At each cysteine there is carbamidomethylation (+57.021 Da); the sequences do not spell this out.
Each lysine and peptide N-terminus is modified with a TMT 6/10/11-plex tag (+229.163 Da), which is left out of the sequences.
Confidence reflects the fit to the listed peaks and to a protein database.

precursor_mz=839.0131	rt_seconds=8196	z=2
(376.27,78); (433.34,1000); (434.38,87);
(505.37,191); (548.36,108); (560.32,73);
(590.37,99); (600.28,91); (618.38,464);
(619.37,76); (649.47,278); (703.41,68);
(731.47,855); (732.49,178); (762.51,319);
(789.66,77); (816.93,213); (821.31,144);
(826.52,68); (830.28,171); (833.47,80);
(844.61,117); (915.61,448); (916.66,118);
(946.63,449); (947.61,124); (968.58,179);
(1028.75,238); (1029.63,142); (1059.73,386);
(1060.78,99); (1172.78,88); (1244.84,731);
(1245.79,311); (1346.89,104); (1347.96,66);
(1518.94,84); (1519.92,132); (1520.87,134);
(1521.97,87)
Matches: {"TSSIIIALTDGK": "99%"}
Modifications: only the fixed ones; Chemical formula: C69[13C]8H135N15[15N]2O23; Cleavages seen: 10 of 11; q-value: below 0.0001; Species: Homo sapiens; Neutral mass: 1676.012 Da; Stretches of unproven order: none
What each peak is: 376.27 = y1; 433.34 = y2; 434.38 = y2 13C; 505.37 = b3; 548.36 = y3; 590.37 = a4; 600.28 = b4-H2O; 618.38 = b4; 619.37 = b4 13C; 649.47 = y4; 703.41 = a5; 731.47 = b5; 732.49 = b5 13C; 762.51 = y5; 826.52 = b6-H2O; 830.28 = precursor-H2O^2; 833.47 = y6; 844.61 = b6; 915.61 = b7; 916.66 = b7 13C; 946.63 = y7; 947.61 = y7 13C; 1028.75 = b8; 1029.63 = b8 13C; 1059.73 = y8; 1060.78 = y8 13C; 1172.78 = y9; 1244.84 = b10; 1245.79 = b10 13C; 1346.89 = y11; 1347.96 = y11 13C

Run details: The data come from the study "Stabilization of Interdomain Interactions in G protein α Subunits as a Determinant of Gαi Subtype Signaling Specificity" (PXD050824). The sample analysed here came from Homo sapiens. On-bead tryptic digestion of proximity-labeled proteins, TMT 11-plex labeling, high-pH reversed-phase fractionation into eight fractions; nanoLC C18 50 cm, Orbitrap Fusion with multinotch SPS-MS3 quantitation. The protease here was trypsin. Mass spectrometer Orbitrap Fusion, fragmentation CID. Expect fragment mass errors of up to 0.5 m/z.